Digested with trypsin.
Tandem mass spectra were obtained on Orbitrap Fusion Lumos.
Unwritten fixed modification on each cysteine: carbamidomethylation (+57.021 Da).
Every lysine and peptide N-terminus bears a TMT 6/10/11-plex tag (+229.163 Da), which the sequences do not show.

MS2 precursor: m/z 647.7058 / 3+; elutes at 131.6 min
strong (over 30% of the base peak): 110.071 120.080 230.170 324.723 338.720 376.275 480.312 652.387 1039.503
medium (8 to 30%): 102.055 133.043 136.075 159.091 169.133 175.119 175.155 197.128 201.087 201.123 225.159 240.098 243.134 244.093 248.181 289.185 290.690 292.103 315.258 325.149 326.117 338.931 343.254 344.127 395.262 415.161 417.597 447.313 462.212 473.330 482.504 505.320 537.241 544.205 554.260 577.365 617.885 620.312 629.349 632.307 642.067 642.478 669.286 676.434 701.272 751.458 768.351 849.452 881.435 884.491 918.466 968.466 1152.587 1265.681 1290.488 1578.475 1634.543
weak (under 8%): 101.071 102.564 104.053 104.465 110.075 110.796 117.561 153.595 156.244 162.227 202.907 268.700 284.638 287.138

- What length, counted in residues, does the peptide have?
  The peptide is 15 residues long.

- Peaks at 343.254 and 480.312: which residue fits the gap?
  Spacing 137.058 -> histidine (H), residue mass 137.059.

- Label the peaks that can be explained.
  175.119 → y1
554.260 → y4
669.286 → y5
768.351 → y6
881.435 → y7
968.466 → y8
1039.503 → y9
1152.587 → y10
1265.681 → y11
343.254 → b1
480.312 → b2
577.365 → b3
289.185 → b3^2
676.434 → b4
338.720 → b4^2
395.262 → b5^2
315.258 → a1
102.055 → imm E
110.071 → imm H
136.075 → imm Y
230.170 → cleaved tag

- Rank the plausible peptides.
  - LHPVILASIVDSYER: 99%

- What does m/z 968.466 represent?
  Assignment for m/z 968.466: y8, i.e. the last 8 residues (SIVDSYER), charge 1+.

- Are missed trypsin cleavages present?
  None.